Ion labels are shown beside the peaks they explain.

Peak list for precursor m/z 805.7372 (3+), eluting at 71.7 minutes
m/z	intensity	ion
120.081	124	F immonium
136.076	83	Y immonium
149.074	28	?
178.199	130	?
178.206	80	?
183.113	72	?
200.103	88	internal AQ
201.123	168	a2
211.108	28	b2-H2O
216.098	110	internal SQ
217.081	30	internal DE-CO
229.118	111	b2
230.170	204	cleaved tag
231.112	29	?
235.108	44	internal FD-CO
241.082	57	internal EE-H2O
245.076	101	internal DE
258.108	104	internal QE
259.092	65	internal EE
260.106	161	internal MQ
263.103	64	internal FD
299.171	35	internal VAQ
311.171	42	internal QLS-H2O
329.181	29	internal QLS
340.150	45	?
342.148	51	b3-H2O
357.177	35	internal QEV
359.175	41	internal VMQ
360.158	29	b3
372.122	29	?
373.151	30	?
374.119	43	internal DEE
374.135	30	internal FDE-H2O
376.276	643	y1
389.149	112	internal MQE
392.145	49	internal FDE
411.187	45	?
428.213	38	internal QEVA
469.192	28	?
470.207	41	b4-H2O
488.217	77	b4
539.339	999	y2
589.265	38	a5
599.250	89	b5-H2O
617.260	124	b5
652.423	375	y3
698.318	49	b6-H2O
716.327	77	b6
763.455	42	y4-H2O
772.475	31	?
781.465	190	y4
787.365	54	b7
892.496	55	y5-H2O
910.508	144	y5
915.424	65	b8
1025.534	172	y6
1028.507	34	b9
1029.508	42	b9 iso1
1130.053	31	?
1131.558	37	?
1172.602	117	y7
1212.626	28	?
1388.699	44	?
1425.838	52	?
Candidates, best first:
1. EVMQEVAQLSQFDEELYK(+229.16) (prob. 99%)
Mods: a TMT 6/10/11-plex tag on K18; Chemical formula: C104[13C]4H168N23[15N]O36S; Explained intensity: 88%; Bond coverage: 15 of 17; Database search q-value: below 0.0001; Protein: Serine--tRNA ligase, cytoplasmic (Sars1, P26638); Position in protein: 232-249; Measured neutral mass: 2414.190 Da; Residues the ladder does not order: E1-V2, S10-Q11

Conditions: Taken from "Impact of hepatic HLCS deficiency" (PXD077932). The sample derives from Mus musculus. Sample conditions: run type: fraction series; material: liver; genotype: Hlcs floxed; time: 24 h fasted; tmt mix: eGFP-injected control and iCre-injected Hlcs liver knockout; fraction: 21. Protease for the digest: trypsin. MS2 spectra: HCD, acquired on Orbitrap Fusion Lumos.